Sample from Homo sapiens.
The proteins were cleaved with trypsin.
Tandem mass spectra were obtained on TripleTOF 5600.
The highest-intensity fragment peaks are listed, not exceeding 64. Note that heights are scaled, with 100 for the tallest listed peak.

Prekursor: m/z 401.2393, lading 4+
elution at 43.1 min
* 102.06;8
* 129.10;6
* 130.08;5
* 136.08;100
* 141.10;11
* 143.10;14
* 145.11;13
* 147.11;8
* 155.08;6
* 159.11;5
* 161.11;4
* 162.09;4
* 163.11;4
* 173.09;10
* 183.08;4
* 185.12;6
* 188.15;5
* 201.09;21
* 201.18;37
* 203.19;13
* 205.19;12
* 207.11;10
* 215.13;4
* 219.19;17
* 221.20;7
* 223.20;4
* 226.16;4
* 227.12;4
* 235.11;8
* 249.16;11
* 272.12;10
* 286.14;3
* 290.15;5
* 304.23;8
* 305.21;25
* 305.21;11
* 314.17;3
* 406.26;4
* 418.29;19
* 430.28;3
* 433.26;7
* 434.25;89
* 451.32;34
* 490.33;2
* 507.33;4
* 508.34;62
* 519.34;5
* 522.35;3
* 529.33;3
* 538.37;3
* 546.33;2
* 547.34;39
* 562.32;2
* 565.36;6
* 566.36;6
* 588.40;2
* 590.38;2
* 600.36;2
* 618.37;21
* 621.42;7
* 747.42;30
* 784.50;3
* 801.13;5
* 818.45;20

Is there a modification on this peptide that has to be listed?
Yes. On the peptide: an iTRAQ 8-plex tag on the N-terminus and an iTRAQ 8-plex tag on K9.

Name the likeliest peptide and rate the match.
1. [iTRAQ8plex]-EIAEAYLGK[iTRAQ8plex]	99%

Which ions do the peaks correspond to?
Y immonium 136.08, int AE-28 173.09, int AE-18 183.08, int AE 201.09, y1(2+) 226.16, int AEA 272.12, intact tag 305.21, a1 406.26, b1 434.25, y1 451.32, y2 508.34, a2 519.34, b2-18 529.33, b2 547.34, a3 590.38, b3-18 600.36, b3 618.37, y3 621.42, b4 747.42, b5 818.45

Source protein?
Heat shock cognate 71 kDa protein (HSPA8, P11142), residues 129 to 137.

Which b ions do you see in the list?
b1, b2, b3, b4 and b5.

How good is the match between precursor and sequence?
By calculation the m/z is 401.2394, which means an error of -0.3 ppm.

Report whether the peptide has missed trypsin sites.
It has none.